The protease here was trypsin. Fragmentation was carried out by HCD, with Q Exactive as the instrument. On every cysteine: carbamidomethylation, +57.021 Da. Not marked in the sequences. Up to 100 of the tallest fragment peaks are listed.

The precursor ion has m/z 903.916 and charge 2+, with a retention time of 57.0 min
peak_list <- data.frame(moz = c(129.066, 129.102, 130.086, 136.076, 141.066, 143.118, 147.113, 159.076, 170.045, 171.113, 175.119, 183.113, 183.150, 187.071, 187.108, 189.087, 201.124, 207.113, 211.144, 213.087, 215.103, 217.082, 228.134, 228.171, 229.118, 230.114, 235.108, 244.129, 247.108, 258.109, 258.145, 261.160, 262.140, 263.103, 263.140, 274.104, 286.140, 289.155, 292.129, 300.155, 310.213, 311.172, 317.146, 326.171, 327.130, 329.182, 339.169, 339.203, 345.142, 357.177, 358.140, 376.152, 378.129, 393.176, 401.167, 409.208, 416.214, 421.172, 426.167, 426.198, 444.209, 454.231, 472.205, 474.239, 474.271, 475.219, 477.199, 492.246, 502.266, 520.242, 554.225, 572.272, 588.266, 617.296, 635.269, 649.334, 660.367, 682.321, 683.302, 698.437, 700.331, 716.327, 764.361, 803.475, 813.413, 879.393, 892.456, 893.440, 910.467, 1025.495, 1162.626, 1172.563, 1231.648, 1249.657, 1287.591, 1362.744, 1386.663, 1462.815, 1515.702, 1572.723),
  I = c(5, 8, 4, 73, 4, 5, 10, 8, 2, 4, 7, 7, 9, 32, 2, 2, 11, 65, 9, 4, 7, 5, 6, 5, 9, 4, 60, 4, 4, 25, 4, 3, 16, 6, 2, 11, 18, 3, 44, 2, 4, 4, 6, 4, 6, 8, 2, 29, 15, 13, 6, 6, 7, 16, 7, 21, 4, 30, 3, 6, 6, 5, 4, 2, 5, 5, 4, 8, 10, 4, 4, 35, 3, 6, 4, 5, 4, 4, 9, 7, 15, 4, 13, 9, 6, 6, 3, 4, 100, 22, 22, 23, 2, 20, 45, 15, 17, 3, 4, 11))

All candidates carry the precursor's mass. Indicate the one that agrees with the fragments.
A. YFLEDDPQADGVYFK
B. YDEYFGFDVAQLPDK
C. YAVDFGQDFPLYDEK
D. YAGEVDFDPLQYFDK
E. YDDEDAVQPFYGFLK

Chosen: D (YAGEVDFDPLQYFDK).

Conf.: confident, 99%
Assigned peaks: 129.066 [int. AG]; 129.102 [y1-H2O]; 130.086 [y1-NH3]; 136.076 [Y immonium]; 147.113 [y1]; 159.076 [int. GE-CO]; 183.150 [int. PL-CO]; 187.071 [int. GE]; 187.108 [int. VD-CO]; 201.124 [int. EV-CO]; 207.113 [a2]; 211.144 [int. PL]; 213.087 [int. DP]; 215.103 [int. VD]; 229.118 [int. EV]; 235.108 [b2]; 244.129 [y2-H2O]; 258.109 [int. AGE]; 262.140 [y2]; 263.103 [int. DF]; 286.140 [int. GEV]; 292.129 [b3]; 326.171 [int. DPL]; 339.203 [int. PLQ]; 357.177 [int. AGEV]; 378.129 [int. DFD]; 393.176 [a4]; 401.167 [int. GEVD]; 409.208 [y3]; 421.172 [b4]; 426.167 [int. YFD]; 454.231 [int. DPLQ]; 477.199 [int. VDFD]; 492.246 [a5]; 502.266 [int. PLQY]; 520.242 [b5]; 554.225 [int. QYFD]; 572.272 [y4]; 635.269 [b6]; 649.334 [int. PLQYF]; 682.321 [y5-H2O]; 683.302 [y5-NH3]; 700.331 [y5]; 764.361 [int. PLQYFD]; 813.413 [y6]; 892.456 [y7-H2O]; 893.440 [y7-NH3]; 910.467 [y7]; 1025.495 [y8]; 1172.563 [y9]; 1287.591 [y10]; 1386.663 [y11]; 1515.702 [y12]; 1572.723 [y13]